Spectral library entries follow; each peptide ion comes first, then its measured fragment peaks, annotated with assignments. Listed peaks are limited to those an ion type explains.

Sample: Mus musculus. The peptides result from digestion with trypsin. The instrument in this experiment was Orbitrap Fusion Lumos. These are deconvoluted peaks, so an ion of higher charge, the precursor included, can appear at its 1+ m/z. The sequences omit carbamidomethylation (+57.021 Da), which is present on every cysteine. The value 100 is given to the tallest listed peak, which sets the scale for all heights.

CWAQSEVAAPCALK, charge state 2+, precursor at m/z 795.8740
147.113 7 y1
319.122 79 a2
331.235 8 y3
347.117 49 b2
418.155 53 b3
442.211 8 int(PCAL)
588.321 100 y5
659.352 23 y6
730.388 37 y7
829.457 13 y8
958.497 10 y9
1045.536 62 y10
1155.570 21 y11-H2O
1173.590 26 y11
1244.626 56 y12
Conf.: confident

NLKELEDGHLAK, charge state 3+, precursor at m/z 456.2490
129.102 69 y1-H2O
130.086 18 y1-NH3
147.113 52 y1
200.140 60 a2
201.123 8 y2-NH3
218.150 22 y2
228.134 11 b2
234.651 11 y4++
320.678 9 y6++
331.235 19 y3
418.236 11 y11+++
423.199 9 int(DGHL)
450.577 12 precursor-NH3+++
485.273 9 b4
506.263 8 y9++
525.315 57 y5
598.361 6 b5
626.848 15 y11++
640.345 50 y6
769.383 25 y7
882.470 24 y8
993.504 31 y9-H2O
1011.512 21 y9
1036.510 23 b9
1121.595 26 y10-H2O
1139.609 100 y10
Conf.: confident